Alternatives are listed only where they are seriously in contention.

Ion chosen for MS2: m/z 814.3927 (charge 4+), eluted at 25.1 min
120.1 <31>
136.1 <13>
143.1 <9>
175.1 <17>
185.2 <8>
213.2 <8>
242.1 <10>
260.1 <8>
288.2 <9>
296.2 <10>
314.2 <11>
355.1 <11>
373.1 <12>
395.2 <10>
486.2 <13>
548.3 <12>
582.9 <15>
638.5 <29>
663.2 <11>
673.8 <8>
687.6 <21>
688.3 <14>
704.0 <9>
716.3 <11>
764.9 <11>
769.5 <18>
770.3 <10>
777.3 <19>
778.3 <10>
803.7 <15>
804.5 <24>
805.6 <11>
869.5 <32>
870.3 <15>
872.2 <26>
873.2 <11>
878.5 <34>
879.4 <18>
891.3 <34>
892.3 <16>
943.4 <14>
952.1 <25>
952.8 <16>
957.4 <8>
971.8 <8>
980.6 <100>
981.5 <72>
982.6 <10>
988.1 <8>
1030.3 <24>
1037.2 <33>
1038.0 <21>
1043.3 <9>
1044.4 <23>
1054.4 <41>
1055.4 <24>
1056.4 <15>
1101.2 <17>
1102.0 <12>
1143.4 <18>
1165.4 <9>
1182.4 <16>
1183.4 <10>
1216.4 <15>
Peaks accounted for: 175.1 = y1, 288.2 = y2, 548.3 = y4, 663.2 = y5, 777.3 = y6, 891.3 = y7, 1054.4 = y8, 1182.4 = y9, 260.1 = b5^2, 638.5 = b12^2, 769.5 = b14^2, 878.5 = b16^2, 952.1 = b17^2, 980.6 = b18^2, 1037.2 = b19^2, 1101.2 = b20^2, 1165.4 = y9-NH3, 869.5 = b16-H2O^2, 120.1 = immonium F, 136.1 = immonium Y, 778.3 = y6 M+1, 892.3 = y7 M+1, 1055.4 = y8 M+1, 1183.4 = y9 M+1
Peptide: APRPPPPPAQHEVYSMFGIQYNNDEMIR
Conf.: near certain, 99%
Modified residues: none | Precursor mass error: -0.6 ppm | Share of listed intensity explained: 49% | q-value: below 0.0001 | Species: Drosophila melanogaster

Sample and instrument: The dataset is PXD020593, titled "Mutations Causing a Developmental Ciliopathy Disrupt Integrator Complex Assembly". The study covers Drosophila melanogaster and Homo sapiens. Recorded for this sample: strain: S2. Proteins were digested with trypsin. Instrument: Orbitrap Fusion. Expect fragment mass errors of up to 0.5 m/z.